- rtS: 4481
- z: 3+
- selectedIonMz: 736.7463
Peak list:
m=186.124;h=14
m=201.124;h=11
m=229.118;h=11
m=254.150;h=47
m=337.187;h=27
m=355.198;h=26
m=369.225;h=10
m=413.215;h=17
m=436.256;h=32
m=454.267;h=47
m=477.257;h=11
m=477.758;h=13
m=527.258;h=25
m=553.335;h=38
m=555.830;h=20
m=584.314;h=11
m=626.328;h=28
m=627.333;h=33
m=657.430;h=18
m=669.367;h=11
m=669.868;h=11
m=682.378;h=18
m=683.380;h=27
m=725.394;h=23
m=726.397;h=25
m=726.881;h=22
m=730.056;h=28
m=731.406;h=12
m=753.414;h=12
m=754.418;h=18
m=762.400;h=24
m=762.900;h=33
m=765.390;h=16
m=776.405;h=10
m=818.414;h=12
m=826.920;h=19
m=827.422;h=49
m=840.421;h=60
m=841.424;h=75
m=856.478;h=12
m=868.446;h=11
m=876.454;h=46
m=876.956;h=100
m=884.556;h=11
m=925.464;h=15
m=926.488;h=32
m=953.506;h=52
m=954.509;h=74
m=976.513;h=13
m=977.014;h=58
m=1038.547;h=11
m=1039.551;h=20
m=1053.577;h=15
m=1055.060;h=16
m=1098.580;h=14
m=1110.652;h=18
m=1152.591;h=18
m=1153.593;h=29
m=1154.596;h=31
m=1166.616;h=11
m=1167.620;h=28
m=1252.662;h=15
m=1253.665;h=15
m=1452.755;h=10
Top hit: KVDGLETIQNPENILALVNK
Match confidence: tentative
Interpreted peaks:
y10^2: 555.830
y6: 657.430
b14^2: 776.405
b8: 856.478
y8: 884.556
b10: 1098.580
y10: 1110.652

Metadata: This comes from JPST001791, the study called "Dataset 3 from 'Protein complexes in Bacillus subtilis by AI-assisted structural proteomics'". The origin of the sample is Bacillus subtilis subsp. subtilis str. 168. The sample: strain: 168; material: cells, soluble proteome; treatment: in-cell crosslinking with DSSO; extract: crosslinked peptides enriched by cation exchange and size exclusion chromatography. Peptides were produced with trypsin as the protease. Mass spectrometer: Orbitrap Fusion Lumos.